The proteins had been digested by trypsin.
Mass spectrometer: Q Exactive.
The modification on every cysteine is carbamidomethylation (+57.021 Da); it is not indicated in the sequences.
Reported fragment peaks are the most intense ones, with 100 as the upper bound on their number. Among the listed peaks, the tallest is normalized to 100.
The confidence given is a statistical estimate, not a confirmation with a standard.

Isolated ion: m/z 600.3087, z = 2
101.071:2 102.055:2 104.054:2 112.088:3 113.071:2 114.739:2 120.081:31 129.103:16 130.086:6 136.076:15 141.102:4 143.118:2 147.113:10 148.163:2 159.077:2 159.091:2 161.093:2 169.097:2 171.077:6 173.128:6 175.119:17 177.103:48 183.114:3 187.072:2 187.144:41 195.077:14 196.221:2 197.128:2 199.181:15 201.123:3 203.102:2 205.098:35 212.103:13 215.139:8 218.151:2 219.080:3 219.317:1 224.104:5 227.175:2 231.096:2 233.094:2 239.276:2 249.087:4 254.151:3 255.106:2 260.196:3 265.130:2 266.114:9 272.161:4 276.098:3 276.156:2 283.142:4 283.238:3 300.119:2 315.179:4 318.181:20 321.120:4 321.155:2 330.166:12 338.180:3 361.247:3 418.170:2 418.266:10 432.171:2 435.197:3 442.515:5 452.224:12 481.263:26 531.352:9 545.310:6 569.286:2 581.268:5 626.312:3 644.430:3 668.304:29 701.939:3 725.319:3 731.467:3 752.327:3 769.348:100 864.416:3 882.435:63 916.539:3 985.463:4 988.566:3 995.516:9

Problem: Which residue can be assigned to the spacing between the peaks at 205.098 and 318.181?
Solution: They sit 113.083 apart, and that matches leucine or isoleucine (L/I) (residue mass 113.084).

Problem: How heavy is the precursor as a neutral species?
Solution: Computed: 1198.603 Da. Method: (m/z − 1.00728) × 2.

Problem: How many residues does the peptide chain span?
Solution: Residue count: 10.

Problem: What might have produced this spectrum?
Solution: GFIITSENYR (high)

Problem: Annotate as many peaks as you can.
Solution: 175.12 -> y1; 338.18 -> y2; 452.22 -> y3; 581.27 -> y4; 668.30 -> y5; 769.35 -> y6; 882.44 -> y7; 995.52 -> y8; 205.10 -> b2; 318.18 -> b3; 321.16 -> y2-NH3; 435.20 -> y3-NH3; 752.33 -> y6-NH3; 864.42 -> y7-H2O; 177.10 -> a2; 187.14 -> internal IT-CO; 197.13 -> internal IT-H2O; 199.18 -> internal II-CO; 215.14 -> internal IT; 227.18 -> internal II; 432.17 -> internal TSEN; 102.06 -> immonium E; 112.09 -> immonium R-NH3; 120.08 -> immonium F; 136.08 -> immonium Y
Probably co-isolated: NPANASLLGTLK, 2+, precursor 599.85. Ions: 147.11 -> y1; 212.10 -> b2; 260.20 -> y2; 283.14 -> b3; 361.25 -> y3; 418.27 -> y4; 531.35 -> y5; 731.47 -> y7